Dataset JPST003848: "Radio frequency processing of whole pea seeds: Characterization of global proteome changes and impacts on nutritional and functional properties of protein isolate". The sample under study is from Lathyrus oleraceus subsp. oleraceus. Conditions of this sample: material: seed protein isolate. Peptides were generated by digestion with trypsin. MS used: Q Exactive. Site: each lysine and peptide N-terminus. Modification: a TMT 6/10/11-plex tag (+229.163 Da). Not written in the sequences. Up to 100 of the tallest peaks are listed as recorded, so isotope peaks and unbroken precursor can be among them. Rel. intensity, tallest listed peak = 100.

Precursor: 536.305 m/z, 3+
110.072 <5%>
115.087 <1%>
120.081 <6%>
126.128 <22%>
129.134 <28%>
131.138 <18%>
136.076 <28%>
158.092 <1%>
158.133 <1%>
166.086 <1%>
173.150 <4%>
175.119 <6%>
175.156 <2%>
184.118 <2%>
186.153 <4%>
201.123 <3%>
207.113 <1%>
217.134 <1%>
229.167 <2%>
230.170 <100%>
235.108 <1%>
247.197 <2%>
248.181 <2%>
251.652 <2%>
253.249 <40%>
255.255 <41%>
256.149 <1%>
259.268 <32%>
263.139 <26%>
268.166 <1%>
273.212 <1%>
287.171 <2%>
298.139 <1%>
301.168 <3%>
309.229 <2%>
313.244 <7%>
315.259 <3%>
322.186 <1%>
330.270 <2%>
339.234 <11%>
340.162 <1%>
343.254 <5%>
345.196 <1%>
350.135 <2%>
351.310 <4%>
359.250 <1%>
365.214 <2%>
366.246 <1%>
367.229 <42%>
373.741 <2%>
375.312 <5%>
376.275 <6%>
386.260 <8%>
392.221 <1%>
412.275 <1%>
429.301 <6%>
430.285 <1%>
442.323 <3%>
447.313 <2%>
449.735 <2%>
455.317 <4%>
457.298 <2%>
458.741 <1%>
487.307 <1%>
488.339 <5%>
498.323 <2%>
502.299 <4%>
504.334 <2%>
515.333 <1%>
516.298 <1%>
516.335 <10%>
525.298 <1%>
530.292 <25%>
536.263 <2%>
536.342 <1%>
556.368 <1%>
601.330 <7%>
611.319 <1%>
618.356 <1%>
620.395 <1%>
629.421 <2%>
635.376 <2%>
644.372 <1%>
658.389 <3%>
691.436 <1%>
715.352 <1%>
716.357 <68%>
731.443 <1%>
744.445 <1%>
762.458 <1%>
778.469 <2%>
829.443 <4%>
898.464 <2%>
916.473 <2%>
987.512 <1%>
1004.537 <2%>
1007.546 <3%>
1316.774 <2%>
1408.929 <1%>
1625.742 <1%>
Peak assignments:
ion	m/z
y1 +F	166.086
y2 +P	263.139
y3 +K	620.395
y4 +A	691.436
y5 +S	778.469
b1 +H	367.229
b1^2	184.118
b2 +Y	530.292
b3 +A	601.330
b3^2	301.168
b4 +D	716.357
b5 +L	829.443
b6 +S	916.473
b6^2	458.741
b7 +A	987.512
b6-H2O	898.464
b6-H2O^2	449.735
a1	339.234
a2	502.299
LS internal	201.123
YA-CO internal	207.113
YA internal	235.108
YAD internal	350.135
AK internal	429.301
KP internal	455.317
SAK-H2O internal	498.323
SAK internal	516.335
LSAK internal	629.421
imm. H	110.072
imm. F	120.081
imm. Y	136.076
tag ion	230.170
tag reporter	126.128
tag reporter	129.134
tag reporter	131.138
Possible peptides:
1. HYADLSAKPF | 0.99
PTMs: only the fixed ones
Calculated mass: 1605.8921 Da
Explained intensity: 64%
Backbone bonds with an ion: 9 of 9
Observed mass: 1605.893 Da
Specificity: one end was not made by the enzyme
Order taken from the database: none